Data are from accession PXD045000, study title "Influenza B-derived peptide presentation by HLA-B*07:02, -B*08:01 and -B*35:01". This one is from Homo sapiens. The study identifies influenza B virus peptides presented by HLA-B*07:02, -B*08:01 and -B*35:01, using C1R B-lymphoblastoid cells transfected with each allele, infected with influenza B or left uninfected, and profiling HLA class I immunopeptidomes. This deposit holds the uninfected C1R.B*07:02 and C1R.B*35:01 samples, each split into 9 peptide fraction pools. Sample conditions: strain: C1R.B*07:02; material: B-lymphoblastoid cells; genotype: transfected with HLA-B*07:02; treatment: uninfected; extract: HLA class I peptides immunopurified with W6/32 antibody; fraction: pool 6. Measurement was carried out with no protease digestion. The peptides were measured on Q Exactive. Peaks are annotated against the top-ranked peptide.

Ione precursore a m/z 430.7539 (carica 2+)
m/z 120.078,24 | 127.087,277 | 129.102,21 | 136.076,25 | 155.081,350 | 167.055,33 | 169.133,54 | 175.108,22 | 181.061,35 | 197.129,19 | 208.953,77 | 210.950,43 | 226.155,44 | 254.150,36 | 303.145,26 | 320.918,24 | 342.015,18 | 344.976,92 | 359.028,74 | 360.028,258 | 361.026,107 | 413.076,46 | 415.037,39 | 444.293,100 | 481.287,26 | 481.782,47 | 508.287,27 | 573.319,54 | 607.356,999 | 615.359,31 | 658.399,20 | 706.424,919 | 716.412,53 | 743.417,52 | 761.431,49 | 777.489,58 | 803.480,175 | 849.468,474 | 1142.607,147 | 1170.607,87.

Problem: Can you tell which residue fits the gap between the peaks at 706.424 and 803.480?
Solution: The gap amounts to 97.056; the matching residue is proline (P) at residue mass 97.053.

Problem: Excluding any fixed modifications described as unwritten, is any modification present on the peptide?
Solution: The answer is no.

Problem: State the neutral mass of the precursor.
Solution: (m/z − 1.00728) × 2 = 859.493 Da.

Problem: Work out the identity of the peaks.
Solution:
175.108	y2
444.293	y4
607.356	y5
706.424	y6
803.480	y7
155.081	b2
254.150	b3
573.319	b5
743.417	b7
127.087	a2
226.155	a3
169.133	PV-CO internal
197.129	PV internal
136.076	immonium Y

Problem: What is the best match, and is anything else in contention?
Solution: GPVYRIGV (almost certain, 99%)